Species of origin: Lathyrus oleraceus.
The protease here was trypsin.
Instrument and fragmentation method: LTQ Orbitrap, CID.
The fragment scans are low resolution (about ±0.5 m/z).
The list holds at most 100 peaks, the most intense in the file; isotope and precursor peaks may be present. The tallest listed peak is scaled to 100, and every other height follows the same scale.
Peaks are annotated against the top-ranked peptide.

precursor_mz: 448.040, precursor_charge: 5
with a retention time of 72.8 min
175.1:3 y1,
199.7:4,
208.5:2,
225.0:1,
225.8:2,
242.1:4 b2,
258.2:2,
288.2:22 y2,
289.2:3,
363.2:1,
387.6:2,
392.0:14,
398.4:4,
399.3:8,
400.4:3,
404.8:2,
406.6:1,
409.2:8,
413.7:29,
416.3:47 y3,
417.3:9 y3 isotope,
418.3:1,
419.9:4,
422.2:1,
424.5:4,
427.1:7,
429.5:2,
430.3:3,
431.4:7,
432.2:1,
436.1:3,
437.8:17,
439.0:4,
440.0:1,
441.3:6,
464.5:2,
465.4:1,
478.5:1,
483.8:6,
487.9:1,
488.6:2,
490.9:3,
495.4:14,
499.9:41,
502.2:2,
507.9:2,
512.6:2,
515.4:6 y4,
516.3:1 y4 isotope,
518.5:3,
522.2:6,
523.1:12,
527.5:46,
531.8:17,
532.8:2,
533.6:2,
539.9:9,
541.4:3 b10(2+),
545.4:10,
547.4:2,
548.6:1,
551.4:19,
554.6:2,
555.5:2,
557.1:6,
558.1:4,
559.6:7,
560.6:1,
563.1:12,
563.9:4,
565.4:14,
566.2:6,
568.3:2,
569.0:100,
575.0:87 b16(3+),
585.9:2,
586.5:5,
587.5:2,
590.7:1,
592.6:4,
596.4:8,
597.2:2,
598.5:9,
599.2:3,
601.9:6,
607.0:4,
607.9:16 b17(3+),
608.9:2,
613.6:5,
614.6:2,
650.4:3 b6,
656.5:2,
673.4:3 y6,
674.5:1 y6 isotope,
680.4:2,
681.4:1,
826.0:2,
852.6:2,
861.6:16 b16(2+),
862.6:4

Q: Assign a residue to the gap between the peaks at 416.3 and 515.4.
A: The gap amounts to 99.1; the matching residue is valine (V) at residue mass 99.1.

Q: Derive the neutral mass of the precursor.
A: Neutral mass: 2235.164 Da; formula: (m/z − 1.00728) × 5.

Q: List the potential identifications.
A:
* LQAHAEKVFGMVHDSAVQLR - 0.99

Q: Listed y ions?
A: y1, y2, y3, y4 and y6.

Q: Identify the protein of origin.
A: Leghemoglobin Lb120-29 (O48665, Pisum sativum), residues 58 to 77 (other genes whose proteins hold it: 1).

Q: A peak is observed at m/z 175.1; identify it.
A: The ion y1 accounts for m/z 175.1: the last residue (R), charge 1+.

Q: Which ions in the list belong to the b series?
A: b2, b6, b10, b16 and b17.